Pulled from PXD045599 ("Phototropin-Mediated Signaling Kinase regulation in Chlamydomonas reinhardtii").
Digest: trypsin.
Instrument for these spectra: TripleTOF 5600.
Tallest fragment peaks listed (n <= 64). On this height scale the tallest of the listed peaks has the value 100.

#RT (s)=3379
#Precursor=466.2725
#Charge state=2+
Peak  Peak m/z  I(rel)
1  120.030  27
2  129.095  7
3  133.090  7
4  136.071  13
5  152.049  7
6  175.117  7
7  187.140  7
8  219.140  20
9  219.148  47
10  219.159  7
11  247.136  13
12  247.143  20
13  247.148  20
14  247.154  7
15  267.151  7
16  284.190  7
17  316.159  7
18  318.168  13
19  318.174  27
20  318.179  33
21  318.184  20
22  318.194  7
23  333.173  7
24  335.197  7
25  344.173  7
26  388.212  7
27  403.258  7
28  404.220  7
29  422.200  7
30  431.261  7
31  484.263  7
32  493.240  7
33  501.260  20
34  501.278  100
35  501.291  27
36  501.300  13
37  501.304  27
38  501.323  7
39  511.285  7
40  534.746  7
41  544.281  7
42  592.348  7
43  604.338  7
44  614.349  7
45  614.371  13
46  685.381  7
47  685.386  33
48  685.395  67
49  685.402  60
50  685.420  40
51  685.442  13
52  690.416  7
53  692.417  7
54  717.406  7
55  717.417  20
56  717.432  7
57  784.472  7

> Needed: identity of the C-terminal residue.
Arginine [R].

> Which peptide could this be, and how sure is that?
FVALPATGR
Confidence in the match: almost certain
Alternative assignments: -

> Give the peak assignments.
y1 (175.117), a2 (219.148), b2 (247.143), y3-NH3 (316.159), b3 (318.179), y4 (404.220), b4 (431.261), y5 (501.278), y6 (614.371), y7 (685.402), y8 (784.472)

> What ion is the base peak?
Identity of m/z 501.278: y5 - the last 5 residues (PATGR), charge 1+.

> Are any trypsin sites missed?
None were missed.

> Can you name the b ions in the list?
b2, b3 and b4.

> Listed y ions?
y1, y4, y5, y6, y7 and y8.